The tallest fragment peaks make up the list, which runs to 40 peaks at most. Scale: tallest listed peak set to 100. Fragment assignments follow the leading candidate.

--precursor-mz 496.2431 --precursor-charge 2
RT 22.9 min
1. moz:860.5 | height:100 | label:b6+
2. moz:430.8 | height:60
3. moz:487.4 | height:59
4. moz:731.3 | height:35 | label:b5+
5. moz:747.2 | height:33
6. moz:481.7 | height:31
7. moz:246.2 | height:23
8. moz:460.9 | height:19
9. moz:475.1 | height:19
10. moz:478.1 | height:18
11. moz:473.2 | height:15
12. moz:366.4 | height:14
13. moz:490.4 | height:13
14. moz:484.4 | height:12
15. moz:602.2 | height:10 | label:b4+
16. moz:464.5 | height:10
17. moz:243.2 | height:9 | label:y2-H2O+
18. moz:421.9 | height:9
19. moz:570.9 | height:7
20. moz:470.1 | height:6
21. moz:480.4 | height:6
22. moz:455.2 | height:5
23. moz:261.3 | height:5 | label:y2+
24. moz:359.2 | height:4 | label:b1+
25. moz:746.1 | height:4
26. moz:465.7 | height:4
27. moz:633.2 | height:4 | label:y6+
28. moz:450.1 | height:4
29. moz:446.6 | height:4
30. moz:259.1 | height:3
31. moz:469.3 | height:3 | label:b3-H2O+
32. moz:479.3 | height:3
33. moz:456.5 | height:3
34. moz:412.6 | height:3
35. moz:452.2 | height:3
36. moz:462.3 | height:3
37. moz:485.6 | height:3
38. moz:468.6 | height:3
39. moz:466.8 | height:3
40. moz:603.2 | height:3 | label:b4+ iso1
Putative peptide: (+229.16)-EAGDEEI (50%); else (+229.16)-EAGDEEL (50%)
Leucine and isoleucine cannot be told apart here.
Observed mass: 990.472 Da

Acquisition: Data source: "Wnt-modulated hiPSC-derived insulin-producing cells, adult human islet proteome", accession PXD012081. In terms of species, the sample is from Homo sapiens. The sample: run type: fraction series; material: hiPSC-derived pancreatic endocrine cells and adult pancreatic islets (mixed in TMT pool); extract: basic pH reversed-phase peptide fraction. The peptides result from digestion with trypsin. Fragment spectra were generated by CID and measured on Orbitrap Fusion. Fragment masses are of low resolution, good to about 0.5 m/z.